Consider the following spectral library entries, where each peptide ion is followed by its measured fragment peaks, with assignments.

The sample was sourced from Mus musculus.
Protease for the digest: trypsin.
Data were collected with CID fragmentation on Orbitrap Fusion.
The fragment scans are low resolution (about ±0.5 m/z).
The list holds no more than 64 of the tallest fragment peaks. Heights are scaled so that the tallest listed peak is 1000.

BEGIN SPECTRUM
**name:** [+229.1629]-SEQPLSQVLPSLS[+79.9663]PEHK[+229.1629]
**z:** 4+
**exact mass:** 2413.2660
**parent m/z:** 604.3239
peak	m/e	rel. int.	label
1	336.2	65
2	367.2	22
3	376.3	20
4	378.9	35
5	392.8	179	b5++
6	402.0	61	y8+++
7	427.1	34
8	428.1	35
9	436.3	95	b6++
10	437.3	15
11	439.7	39
12	491.3	122
13	492.0	43
14	500.8	155
15	510.2	47	y6++
16	513.3	13
17	515.4	33	y11+++
18	516.2	14
19	518.6	14
20	536.0	81
21	538.3	16
22	540.9	44	b8-H2O++
23	541.6	25
24	544.7	124	y12+++
25	548.9	14
26	550.0	1000	b8++
27	551.6	14
28	553.3	457	y8-H3PO4++
29	554.0	289	y7++
30	555.8	15
31	557.0	13
32	558.8	41
33	559.6	13
34	566.3	20
35	572.1	13
36	574.3	109	b3
37	575.5	81
38	589.1	14
39	592.5	13
40	593.7	135	y8-H2O++ or y8-NH3++
41	596.0	66
42	597.3	12
43	609.9	17
44	614.8	15
45	638.5	12
46	658.9	515	y9++
47	659.8	307
48	701.9	12
49	708.7	172	y10++
50	739.4	23	y4
51	740.4	14	y4 13C
52	763.8	33
53	764.7	25
54	772.9	34
55	784.4	72	b5
56	785.5	32	b5 13C
57	789.5	16
58	815.8	76	y12++
59	816.7	111
60	871.4	14
61	872.5	13
62	999.6	31	b7
63	1098.6	13
64	1099.6	14
END SPECTRUM
Match confidence: highly likely, 95%

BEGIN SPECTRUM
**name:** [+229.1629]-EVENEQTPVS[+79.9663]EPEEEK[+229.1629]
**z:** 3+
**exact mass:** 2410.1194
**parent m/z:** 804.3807
peak	m/e	rel. int.	label
1	376.4	56	y1
2	395.2	27
3	430.7	119	y5++
4	473.8	23
5	505.3	40	y2
6	529.8	45	y7-H3PO4++
7	530.5	28
8	564.5	34
9	619.4	25
10	628.1	125	y9-H3PO4++ or y8++
11	629.3	23
12	634.4	19	y3
13	667.5	21
14	677.0	351	y9++
15	705.3	20
16	714.0	25
17	727.5	124	y10++ or b11-H3PO4++
18	728.6	35
19	729.7	21
20	733.1	34
21	746.2	27
22	747.0	29
23	751.0	23
24	754.0	22
25	755.3	393
26	756.9	34
27	765.2	68
28	766.0	157
29	766.7	112
30	771.3	49
31	772.0	1000	parent-H3PO4+++
32	774.3	56
33	775.4	36
34	777.9	43
35	780.1	54
36	782.0	28
37	783.9	45
38	785.1	365
39	786.4	56
40	788.1	233
41	789.1	56
42	792.8	75
43	795.4	44
44	828.7	20
45	830.8	19
46	840.5	21	b13-H3PO4++
47	850.4	29
48	860.5	121	y5
49	861.5	20	y5 13C
50	915.8	31
51	919.9	22
52	920.9	22
53	958.5	77	b6
54	959.3	25	b6 13C
55	966.3	22
56	1037.5	24
57	1059.4	242	b7
58	1060.4	76	b7 13C
59	1156.6	36
60	1157.5	20
61	1255.6	26
62	1256.8	25
63	1453.7	18
64	1551.9	27
END SPECTRUM
Match confidence: almost certain, 99%